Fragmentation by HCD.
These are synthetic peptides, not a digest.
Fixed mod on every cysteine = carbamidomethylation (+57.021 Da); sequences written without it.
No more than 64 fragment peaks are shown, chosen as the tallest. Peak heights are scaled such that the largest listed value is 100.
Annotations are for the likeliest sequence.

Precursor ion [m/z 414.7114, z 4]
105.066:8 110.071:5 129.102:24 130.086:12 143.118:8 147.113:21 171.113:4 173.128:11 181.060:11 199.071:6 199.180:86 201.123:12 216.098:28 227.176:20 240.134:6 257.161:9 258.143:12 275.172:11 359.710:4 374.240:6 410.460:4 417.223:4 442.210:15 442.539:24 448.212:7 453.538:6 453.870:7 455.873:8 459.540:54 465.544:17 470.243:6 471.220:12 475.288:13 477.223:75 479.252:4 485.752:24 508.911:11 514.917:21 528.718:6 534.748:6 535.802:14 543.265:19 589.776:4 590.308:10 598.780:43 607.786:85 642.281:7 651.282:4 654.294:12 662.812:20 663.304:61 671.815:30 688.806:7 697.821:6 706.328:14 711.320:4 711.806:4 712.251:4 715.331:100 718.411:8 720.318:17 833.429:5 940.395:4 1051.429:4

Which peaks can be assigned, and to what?
immonium H 110.071; y1-H2O 129.102; y1-NH3 130.086; y1 147.113; int(LS-CO) 173.128; a2 199.180; int(LS) 201.123; int(SQ) 216.098; b2 227.176; y2-H2O 257.161; y2-NH3 258.143; y2 275.172; y6++ 359.710; y3 374.240; y7++ 417.223; y11+++ 448.212; y4 475.288; y12+++ 477.223; y8++ 485.752; y13+++ 514.917; y9-NH3++ 534.748; y9++ 543.265; y10-H2O++ 598.780; y10++ 607.786; y11-H2O++ 662.812; y11-NH3++ 663.304; y11++ 671.815; y12-H2O++ 706.328; y12++ 715.331; y6 718.411; y7 833.429

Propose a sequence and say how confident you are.
LLSQEDHDKDTVQK
How sure: 99%

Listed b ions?
b2.

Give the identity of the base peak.
The ion at m/z 715.331 is y12++, corresponding to the last 12 residues (SQEDHDKDTVQK), charge 2+.

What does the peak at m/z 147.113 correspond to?
The ion at m/z 147.113 is y1, corresponding to the last residue (K), charge 1+.

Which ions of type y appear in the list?
y1, y2, y3, y4, y6, y7, y8, y9, y10, y11, y12 and y13.